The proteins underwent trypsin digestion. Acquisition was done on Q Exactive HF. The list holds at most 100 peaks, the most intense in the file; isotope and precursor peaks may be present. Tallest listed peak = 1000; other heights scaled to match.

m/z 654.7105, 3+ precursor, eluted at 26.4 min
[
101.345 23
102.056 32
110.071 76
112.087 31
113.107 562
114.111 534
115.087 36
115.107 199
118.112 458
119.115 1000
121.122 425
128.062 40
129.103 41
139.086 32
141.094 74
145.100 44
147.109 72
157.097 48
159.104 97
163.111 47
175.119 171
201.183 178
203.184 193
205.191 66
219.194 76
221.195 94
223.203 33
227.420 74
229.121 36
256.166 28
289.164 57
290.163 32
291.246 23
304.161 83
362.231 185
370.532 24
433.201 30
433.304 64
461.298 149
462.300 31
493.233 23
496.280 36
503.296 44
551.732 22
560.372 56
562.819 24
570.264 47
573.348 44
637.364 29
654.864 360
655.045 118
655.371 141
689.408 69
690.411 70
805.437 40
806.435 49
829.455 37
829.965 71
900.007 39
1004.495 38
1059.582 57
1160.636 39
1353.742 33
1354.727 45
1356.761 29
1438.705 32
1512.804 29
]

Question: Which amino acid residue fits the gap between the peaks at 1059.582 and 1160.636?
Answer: The difference is 101.054, which corresponds to threonine (T), residue mass 101.048.

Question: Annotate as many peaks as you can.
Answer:
175.119  y1
304.161  y2
433.201  y3
570.264  y4
1059.582  y6
1160.636  y7
637.364  y8^2
362.231  b1
461.298  b2
560.372  b3
689.408  b4
433.304  a2
102.056  E immonium
110.071  H immonium
112.087  R-NH3 immonium
113.107  reporter ion
114.111  reporter ion
115.107  reporter ion
118.112  reporter ion
119.115  reporter ion
121.122  reporter ion
462.300  b2 M+1

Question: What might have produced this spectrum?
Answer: (+304.21)-GVVEITGK(+304.21)HEER (very strong, 99%)

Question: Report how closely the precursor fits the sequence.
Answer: Calculated m/z: 654.7125; error: -3.0 ppm.

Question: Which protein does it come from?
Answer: SHSP domain-containing protein (A0A8C2S7Y3), residues 112 to 123 (shared; other genes: 4).

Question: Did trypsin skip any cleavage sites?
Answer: The number of missed sites is 1: after K8.

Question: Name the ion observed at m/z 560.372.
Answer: m/z 560.372 represents b3, namely the first 3 residues (GVV), charge 1+.